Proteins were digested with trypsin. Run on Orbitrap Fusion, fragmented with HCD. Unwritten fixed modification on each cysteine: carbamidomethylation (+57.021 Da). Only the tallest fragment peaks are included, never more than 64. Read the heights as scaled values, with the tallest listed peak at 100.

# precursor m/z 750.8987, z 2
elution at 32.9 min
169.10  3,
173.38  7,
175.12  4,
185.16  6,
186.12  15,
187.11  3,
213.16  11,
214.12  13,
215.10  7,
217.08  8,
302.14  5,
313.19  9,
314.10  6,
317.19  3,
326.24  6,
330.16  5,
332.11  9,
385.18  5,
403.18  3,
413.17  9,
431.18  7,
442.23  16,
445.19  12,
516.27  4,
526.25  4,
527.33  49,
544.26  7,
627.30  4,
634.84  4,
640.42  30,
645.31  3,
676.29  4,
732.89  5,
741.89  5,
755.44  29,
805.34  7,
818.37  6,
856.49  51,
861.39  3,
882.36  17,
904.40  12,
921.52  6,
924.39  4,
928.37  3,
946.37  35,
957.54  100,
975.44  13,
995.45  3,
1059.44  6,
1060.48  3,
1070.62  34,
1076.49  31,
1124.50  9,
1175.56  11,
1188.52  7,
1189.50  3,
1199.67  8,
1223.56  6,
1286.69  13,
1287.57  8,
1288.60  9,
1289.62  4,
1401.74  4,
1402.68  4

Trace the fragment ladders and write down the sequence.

The neutral mass of the precursor (m/z 750.8987, 2+) is 1499.783 Da.

In the y series, reading runs from the C-terminus and begins at water plus a proton (19.018):
y1 175.12: +156.10 = R
y3 317.19: +142.07 = tentatively A + A
y5 527.33: +210.14 = maybe L/I + P; order not shown
y6 640.42: +113.09 = L/I
y7 755.44: +115.02 = D
y8 856.49: +101.05 = T
y9 957.54: +101.05 = T
y10 1070.62: +113.08 = L/I
y11 1199.67: +129.05 = tentatively E
y12 1286.69: +87.02 = S
Subtracting the last y ion from MH+: 214.10 = maybe D + V; order not shown

Take a proton (1.007) as the start and read the b series from the N-terminus:
b2 215.10: +214.09 = maybe D + V; order not shown
b3 302.14: +87.04 = S
b4 431.18: +129.04 = tentatively E
b5 544.26: +113.08 = L/I
b6 645.31: +101.05 = T
b8 861.39: +216.08 = maybe D + T, or E + S; order not shown

So far the sequence reads [gap 214.09]S[gap 129.04]LTTDL[gap 210.14][gap 142.07]R, with masses in place of the unread parts. Read L as L or I.

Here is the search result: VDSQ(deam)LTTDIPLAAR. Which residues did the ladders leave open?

214.09 = VD (calculated 214.095)
129.04 = Q(deam) (calculated 129.043)
210.14 = PL (calculated 210.137)
142.07 = AA (calculated 142.074)
Total: 1499.783 Da calculated, 1499.783 Da from the precursor.

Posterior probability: 0.99
Annotation: 175.12 = y1 | 317.19 = y3 | 527.33 = y5 | 640.42 = y6 | 755.44 = y7 | 856.49 = y8 | 957.54 = y9 | 1070.62 = y10 | 1199.67 = y11 | 1286.69 = y12 | 215.10 = b2 | 302.14 = b3 | 431.18 = b4 | 544.26 = b5 | 645.31 = b6 | 861.39 = b8 | 634.84 = y12-H2O^2 | 413.17 = b4-H2O | 526.25 = b5-H2O | 627.30 = b6-H2O | 187.11 = a2 | 403.18 = a4 | 516.27 = a5 | 741.89 = prec-H2O^2 | 217.08 = internal SQ(deam) | 314.10 = internal DSQ(deam)-H2O | 332.11 = internal DSQ(deam) | 445.19 = internal DSQ(deam)L